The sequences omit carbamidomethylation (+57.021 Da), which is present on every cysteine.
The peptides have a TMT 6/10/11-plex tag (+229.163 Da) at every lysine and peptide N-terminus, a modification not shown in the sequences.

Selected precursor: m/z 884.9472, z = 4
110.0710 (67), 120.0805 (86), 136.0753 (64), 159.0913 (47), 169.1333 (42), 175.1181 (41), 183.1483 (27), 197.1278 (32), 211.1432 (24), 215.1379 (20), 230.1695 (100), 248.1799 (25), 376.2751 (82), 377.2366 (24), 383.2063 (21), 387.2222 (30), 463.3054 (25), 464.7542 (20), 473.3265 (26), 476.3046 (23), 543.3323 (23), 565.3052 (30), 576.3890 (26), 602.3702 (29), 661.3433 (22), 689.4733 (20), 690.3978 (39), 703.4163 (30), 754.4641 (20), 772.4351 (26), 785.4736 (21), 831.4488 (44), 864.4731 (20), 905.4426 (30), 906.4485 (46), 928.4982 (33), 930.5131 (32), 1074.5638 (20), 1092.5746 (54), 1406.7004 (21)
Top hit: STLATSSSQPVWLTAMDCPTSGVVGLVNCLR - 60%
Neutral mass: 3535.760 Da
Matched peaks:
175.1181	y1+
661.3433	y5+
831.4488	y7+
930.5131	y8+
602.3702	b4+
703.4163	b5+
1092.5746	b9+
772.4351	b6-H2O+
1074.5638	b9-H2O+
383.2063	PVW internal
387.2222	TLAT internal
159.0913	W immonium
230.1695	whole tag

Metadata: The sample was taken from Mus musculus. The sample: strain: C57BL/6N; sex: male and female mixed in TMT set. Proteolysis: trypsin. The peptide ions were fragmented by HCD; the mass spectrometer was Orbitrap Exploris 240.